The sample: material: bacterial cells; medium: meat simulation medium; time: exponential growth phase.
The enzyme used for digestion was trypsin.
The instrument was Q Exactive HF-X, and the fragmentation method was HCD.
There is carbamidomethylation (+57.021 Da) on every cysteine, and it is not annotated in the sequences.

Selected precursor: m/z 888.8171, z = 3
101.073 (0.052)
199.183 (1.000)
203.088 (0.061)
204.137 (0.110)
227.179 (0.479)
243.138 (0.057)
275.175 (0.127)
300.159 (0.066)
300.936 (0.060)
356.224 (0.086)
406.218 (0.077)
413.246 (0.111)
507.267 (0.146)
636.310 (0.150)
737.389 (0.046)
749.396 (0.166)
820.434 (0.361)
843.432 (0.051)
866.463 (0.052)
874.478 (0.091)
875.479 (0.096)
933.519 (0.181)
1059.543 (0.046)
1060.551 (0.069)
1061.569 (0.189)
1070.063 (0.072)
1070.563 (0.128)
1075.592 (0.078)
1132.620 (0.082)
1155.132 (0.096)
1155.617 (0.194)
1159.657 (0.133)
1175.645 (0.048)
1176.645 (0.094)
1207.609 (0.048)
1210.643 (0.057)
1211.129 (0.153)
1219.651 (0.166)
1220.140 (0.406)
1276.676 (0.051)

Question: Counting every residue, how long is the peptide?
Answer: It has 25 residues.

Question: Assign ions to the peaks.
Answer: 101.07: imm Q | 199.18: a2 | 203.09: internal MA | 204.14: y2 | 227.18: b2 | 243.14: internal IE | 275.18: y3 | 300.16: internal IEG | 356.22: b3 | 406.22: y4 | 413.25: b4 | 507.27: y5 | 636.31: y6 | 749.40: y7 | 820.43: y8 | 866.46: b16++ | 933.52: y9 | 1070.06: y20++ | 1070.56: y20++ 13C | 1132.62: y11 | 1210.64: y23-H2O++ | 1211.13: y23-NH3++

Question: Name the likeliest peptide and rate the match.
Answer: IIEGLNQVLHADQTAQIALETMAGK, almost certain

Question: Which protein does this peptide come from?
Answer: Probable endonuclease 4 (nfo, A0A1D2KD27, Brochothrix thermosphacta), residues 126 to 150.

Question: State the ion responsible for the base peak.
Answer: m/z: 199.183 | Ion: a2 | Description: the first 2 residues (II), charge 1+, minus CO

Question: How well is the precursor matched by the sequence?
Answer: The deviation from the calculated m/z of 888.8057 is +12.8 ppm.

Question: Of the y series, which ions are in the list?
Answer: y2, y3, y4, y5, y6, y7, y8, y9, y11 and y20.